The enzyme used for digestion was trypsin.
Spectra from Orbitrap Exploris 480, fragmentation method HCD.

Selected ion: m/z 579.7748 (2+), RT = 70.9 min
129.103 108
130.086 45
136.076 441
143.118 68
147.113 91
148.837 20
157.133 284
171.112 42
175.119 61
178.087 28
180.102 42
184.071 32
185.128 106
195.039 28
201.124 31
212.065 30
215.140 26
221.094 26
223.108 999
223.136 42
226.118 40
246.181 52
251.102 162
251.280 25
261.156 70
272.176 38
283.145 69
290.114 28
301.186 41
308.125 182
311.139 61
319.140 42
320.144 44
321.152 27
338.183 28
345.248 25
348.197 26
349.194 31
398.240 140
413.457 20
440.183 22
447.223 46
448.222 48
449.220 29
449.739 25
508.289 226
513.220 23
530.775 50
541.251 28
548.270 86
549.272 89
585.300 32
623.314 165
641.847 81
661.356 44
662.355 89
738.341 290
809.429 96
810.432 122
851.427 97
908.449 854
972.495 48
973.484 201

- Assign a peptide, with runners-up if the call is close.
  SYGLDN(+0.98)GLYR
ID confidence: almost certain, 99%
Close rivals: none

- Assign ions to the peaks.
  136.076 (immonium Y), 143.118 (int(GL-CO)), 171.112 (int(GL)), 175.119 (y1), 221.094 (int(YG)), 223.108 (a2), 251.102 (b2), 290.114 (b3-H2O), 308.125 (b3), 338.183 (y2), 508.289 (y4), 623.314 (y5), 738.341 (y6), 851.427 (y7), 908.449 (y8)

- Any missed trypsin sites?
  No missed sites.